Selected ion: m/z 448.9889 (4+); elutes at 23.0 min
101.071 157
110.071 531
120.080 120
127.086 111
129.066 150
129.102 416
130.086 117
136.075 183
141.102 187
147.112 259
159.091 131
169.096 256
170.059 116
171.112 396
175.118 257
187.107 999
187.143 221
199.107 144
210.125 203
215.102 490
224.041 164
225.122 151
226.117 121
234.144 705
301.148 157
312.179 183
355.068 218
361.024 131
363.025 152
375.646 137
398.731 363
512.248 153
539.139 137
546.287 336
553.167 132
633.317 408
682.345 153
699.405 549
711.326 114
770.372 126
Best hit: PAVFIHGGPGGGISPHHR
Assignment confidence: probable, 85%
PTMs: none
Chemical formula: C81H121N27O20
Calculated mass: 1791.9281 Da
Precursor error: -0.9 ppm
Matched intensity: 24%
Cleavages seen: 6 of 17
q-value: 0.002
Measured neutral mass: 1791.926 Da
Residues whose order the peaks leave open: P1-A2, V3-I13
Peak identities:
175.118 → y(1)
312.179 → y(2)
225.122 → y(3) 2+
546.287 → y(4)
633.317 → y(5)
169.096 → b(2)
141.102 → a(2)
110.071 → imm. H
120.080 → imm. F

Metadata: Enzyme used for proteolysis: trypsin. The data come from Q Exactive HF.